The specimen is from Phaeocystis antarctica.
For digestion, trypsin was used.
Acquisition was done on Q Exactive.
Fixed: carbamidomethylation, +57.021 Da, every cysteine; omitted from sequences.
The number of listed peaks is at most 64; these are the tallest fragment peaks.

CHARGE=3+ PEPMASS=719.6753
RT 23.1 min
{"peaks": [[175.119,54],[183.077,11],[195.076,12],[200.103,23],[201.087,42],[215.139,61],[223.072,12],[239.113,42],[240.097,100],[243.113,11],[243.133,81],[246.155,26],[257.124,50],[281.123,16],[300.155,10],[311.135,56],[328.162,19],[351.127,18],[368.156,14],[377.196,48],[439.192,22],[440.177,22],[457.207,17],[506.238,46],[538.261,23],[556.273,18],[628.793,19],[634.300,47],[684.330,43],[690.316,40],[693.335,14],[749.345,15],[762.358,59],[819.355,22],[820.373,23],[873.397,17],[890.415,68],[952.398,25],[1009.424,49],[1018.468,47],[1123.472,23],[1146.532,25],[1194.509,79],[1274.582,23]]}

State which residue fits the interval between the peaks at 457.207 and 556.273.
The difference is 99.066, which corresponds to valine (V), residue mass 99.068.

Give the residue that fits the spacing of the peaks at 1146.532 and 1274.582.
With a residue mass of 128.059, glutamine (Q) matches the gap of 128.050.

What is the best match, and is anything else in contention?
QQAEVQAQQQQQQQEMAR - firm

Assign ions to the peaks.
y1 at 175.119, int. AE-H2O at 183.077, int. QA at 200.103, int. AE at 201.087, b2-H2O at 239.113, b2-NH3 at 240.097, y2 at 246.155, b2 at 257.124, int. AEV at 300.155, b3-NH3 at 311.135, b3 at 328.162, y3 at 377.196, b4-H2O at 439.192, b4-NH3 at 440.177, b4 at 457.207, y4 at 506.238, b5-H2O at 538.261, b5 at 556.273, y10-H2O^2+ at 628.793, y5 at 634.300, b6 at 684.330, y6 at 762.358, y7-NH3 at 873.397, y7 at 890.415, y8 at 1018.468, y9 at 1146.532, y10 at 1274.582

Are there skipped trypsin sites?
None.

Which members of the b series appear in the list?
b2, b3, b4, b5 and b6.